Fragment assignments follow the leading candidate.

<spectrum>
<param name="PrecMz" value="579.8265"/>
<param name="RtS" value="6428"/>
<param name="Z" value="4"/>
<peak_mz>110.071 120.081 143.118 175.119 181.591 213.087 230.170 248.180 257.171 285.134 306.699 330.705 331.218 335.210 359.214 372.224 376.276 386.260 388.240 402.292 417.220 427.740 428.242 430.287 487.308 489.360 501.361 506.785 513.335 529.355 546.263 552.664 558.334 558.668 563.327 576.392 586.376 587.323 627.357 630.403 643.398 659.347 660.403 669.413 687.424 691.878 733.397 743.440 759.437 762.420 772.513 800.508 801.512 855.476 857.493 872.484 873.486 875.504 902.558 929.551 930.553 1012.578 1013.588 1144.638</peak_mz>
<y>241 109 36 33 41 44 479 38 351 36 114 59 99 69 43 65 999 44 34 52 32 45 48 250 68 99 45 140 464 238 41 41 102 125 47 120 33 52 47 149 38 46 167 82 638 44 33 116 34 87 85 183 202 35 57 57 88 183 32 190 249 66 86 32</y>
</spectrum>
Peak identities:
376.28 y1 +K(tmt)
489.36 y2 +L
576.39 y3 +S
388.24 b2 +(tmt)-AS
487.31 b3 +V
762.42 b6 +TSS
875.50 b7 +L
506.79 b8²⁺ +H
563.33 b9²⁺ +I
627.36 b10²⁺ +Q
691.88 b11²⁺ +E
687.42 y4-NH3
587.32 y8-H2O²⁺
857.49 b7-H2O
733.40 b12-H2O²⁺
110.07 imm H
230.17 whole tag
Matches:
  (tmt)-ASVTSSLHIQETEQSLK(tmt) | 99%
Formula: C94[13C]8H172N24[15N]2O34
Calculated monoisotopic mass: 2315.2738 Da
Mass error: +1.3 ppm
Backbone bonds with an ion: 11 of 16
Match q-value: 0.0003
Measured neutral mass: 2315.277 Da
Likely also present: (tmt)-TVVTGIEM(ox)FHK(tmt) (3+, m/z 579.33): b2 430.29, y2 513.34, b3 529.36, b4 630.40, y3 660.40, b6 800.51, b7 929.55

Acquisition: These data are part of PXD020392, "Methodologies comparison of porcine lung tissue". The biological material was derived from Sus scrofa domesticus. Sample conditions: material: lung tissue; tmt mix: control and hydrogen sulfide inhalation lung samples; fraction: fraction 4. Proteolytic enzyme: trypsin. Run on Orbitrap Fusion Lumos, fragmented with HCD.